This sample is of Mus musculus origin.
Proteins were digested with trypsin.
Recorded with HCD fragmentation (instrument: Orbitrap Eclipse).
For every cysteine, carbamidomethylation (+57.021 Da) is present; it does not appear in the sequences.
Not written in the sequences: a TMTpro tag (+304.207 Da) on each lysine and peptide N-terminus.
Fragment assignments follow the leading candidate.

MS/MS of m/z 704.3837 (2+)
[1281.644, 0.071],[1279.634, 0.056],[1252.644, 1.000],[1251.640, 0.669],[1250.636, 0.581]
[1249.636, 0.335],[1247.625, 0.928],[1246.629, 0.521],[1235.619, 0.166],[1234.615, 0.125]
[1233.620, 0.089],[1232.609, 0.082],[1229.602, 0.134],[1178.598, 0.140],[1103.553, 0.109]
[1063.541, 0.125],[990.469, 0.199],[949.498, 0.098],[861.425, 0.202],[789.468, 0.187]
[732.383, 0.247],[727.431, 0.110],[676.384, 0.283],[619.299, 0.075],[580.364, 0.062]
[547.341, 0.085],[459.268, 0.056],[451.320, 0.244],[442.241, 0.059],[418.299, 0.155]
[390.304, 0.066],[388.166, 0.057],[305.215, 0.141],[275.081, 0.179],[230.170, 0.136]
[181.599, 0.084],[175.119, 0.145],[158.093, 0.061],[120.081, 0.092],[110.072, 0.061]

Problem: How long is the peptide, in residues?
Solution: It contains 9 residues.

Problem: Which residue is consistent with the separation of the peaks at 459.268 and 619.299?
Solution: It works out to 160.031, which fits cysteine (C) with carbamidomethylation (residue mass 160.031).

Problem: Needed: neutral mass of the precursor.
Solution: Mass (neutral) 1406.753 Da, computed as (m/z − 1.00728) × 2.

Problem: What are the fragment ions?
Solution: 175.12 y1 +R, 459.27 y4 +NLG, 619.30 y5 +C, 732.38 y6 +I, 861.43 y7 +E, 990.47 y8 +E, 418.30 b1 +L, 547.34 b2 +E, 676.38 b3 +E, 789.47 b4 +I, 949.50 b5 +C, 1063.54 b6 +N, 158.09 y1-NH3, 442.24 y4-NH3, 390.30 a1, 388.17 internal-ICN, 305.22 whole tag

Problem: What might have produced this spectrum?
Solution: {"LEEICNLGR": 0.99}

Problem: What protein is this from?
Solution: E3 ubiquitin-protein ligase HUWE1 (Huwe1, Q7TMY8), residues 685 to 693.

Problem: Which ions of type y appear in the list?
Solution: y1, y4, y5, y6, y7 and y8.

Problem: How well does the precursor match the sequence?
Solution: That is an error of +1.1 ppm, since the calculated m/z is 704.3829.